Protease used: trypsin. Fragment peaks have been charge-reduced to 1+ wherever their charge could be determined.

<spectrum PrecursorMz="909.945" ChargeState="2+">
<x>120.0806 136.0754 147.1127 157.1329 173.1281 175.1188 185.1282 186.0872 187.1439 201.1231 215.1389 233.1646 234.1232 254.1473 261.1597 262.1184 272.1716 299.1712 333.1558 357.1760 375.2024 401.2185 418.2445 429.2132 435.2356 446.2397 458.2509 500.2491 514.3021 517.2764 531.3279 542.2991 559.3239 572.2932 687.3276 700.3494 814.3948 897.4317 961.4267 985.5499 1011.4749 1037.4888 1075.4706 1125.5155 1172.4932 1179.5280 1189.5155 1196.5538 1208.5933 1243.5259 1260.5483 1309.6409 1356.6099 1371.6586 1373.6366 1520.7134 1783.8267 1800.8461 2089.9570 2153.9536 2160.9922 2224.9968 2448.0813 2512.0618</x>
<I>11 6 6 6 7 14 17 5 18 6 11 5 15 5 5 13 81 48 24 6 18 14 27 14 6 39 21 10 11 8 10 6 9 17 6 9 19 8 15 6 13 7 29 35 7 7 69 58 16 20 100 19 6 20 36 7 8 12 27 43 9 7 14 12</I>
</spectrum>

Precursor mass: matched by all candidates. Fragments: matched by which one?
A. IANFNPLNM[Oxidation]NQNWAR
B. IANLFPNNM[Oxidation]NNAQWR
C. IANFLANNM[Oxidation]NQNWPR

Option: C; peptide: IANFLANNM[Oxidation]NQNWPR. b and y ions matched: 7 for A, 6 for B and 17 for C.

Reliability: 90%
Matched peaks:
1260.5483 → y10
272.1716 → y2
1189.5155 → y9
1196.5538 → y10-CH4SO
299.1712 → b3
446.2397 → b4
1373.6366 → y11
1125.5155 → y9-CH4SO
1075.4706 → y8
418.2445 → a4
333.1558 → internal-ANF
458.2509 → y3
1243.5259 → y10-NH3
1309.6409 → y11-CH4SO
814.3948 → y6
375.2024 → internal-NFL
185.1282 → b2
572.2932 → y4
961.4267 → y7
234.1232 → internal-NF-CO
429.2132 → b4-NH3
175.1188 → y1
262.1184 → internal-NF
1011.4749 → y8-CH4SO
120.0806 → imm(F)
531.3279 → a5
700.3494 → y5
559.3239 → b5
897.4317 → y7-CH4SO
1172.4932 → y9-NH3
1520.7134 → y12
1356.6099 → y11-NH3
542.2991 → b5-NH3
157.1329 → a2
687.3276 → y11^2
186.0872 → internal-AN
261.1597 → internal-FL
233.1646 → internal-FL-CO